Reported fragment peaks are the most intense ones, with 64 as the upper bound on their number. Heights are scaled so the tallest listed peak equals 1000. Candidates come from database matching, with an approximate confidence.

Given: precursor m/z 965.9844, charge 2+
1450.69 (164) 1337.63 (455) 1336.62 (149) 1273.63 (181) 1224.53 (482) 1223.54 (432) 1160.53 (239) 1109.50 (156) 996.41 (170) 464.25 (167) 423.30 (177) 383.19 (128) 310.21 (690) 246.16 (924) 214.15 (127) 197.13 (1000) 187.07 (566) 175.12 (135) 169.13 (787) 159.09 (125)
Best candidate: EGVPVIINLSQM(ox)SDADAR
Posterior probability: 0.90
Formula: C80H135N23O30S
Precursor error: +4.0 ppm
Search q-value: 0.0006
From protein: Cell division protein SepF (sepF, A0ACD4BAF6)
Peak annotations: y1 (175.12) | y2 (246.16) | y9 (996.41) | y10 (1109.50) | y11 (1223.54) | y12 (1336.62) | b2 (187.07) | b4 (383.19) | b5-18 (464.25) | int(PVI) (310.21) | int(PVII) (423.30) | y11 iso1 (1224.53)

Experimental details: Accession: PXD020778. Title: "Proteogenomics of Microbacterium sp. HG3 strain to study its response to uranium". Origin (species): Microbacterium sp. Sample details: strain: HG3. Proteins were proteolysed with trypsin. Which instrument? Q Exactive HF.